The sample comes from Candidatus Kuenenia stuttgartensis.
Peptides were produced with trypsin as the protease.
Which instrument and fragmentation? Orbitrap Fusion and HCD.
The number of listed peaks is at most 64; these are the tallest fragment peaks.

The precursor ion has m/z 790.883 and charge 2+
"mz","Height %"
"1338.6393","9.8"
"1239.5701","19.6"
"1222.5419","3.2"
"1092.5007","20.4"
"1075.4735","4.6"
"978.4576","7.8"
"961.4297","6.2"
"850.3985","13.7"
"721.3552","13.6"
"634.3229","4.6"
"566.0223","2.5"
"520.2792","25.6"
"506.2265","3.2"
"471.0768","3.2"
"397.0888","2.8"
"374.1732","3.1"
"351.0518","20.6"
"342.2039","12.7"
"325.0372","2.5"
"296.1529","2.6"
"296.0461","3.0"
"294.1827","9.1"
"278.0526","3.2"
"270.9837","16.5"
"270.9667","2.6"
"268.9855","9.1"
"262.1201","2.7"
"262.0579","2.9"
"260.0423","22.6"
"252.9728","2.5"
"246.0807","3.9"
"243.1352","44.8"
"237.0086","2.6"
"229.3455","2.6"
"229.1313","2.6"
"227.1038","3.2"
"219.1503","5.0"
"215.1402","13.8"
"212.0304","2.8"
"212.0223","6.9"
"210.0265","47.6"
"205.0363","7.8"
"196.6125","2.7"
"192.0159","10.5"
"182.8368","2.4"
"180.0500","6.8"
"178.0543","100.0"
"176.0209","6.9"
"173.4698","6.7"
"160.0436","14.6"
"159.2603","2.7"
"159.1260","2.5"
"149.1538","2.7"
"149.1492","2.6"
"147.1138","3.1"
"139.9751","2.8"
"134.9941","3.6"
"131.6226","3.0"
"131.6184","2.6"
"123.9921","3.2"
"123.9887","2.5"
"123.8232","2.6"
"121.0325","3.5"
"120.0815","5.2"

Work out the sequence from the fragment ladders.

A neutral mass of 1579.751 Da follows from the precursor at m/z 790.883 with charge 2+.

y series read C-terminus first; origin at water plus a proton (19.018):
y1 147.1138: +128.0960 = K
y2 294.1827: +147.0689 = F
y4 520.2792: +226.0965 = possibly E + P
y5 634.3229: +114.0437 = N
y6 721.3552: +87.0323 = S
y7 850.3985: +129.0433 = E
y8 978.4576: +128.0591 = Q
y9 1092.5007: +114.0431 = N
y10 1239.5701: +147.0694 = F
y11 1338.6393: +99.0692 = V
What remains between the final y ion and the whole peptide (MH+)? 242.12 = possibly E + L/I, or K + N, or N + Q

The b ions, taken from the N-terminus, build up from a proton (1.007):
b2 243.1352: +242.1279 = possibly E + L/I, or K + N
b3 342.2039: +99.0687 = V

Partial sequence: [242.1279 Da]VFNQESN[226.0965 Da]FK.

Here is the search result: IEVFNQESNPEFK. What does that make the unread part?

IE accounts for the 242.1279 gap (calc. 242.127).
PE accounts for the 226.0965 gap (calc. 226.095).
Its calculated mass is 1579.752 Da, and the precursor gives 1579.751.

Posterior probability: 0.99
Explained peaks:
ion	m/z
y1+	147.1138
y2+	294.1827
y4+	520.2792
y5+	634.3229
y6+	721.3552
y7+	850.3985
y8+	978.4576
y9+	1092.5007
y10+	1239.5701
y11+	1338.6393
b2+	243.1352
b3+	342.2039
y8-NH3+	961.4297
y9-NH3+	1075.4735
y10-NH3+	1222.5419
a2+	215.1402
internal PEF	374.1732
immonium F	120.0815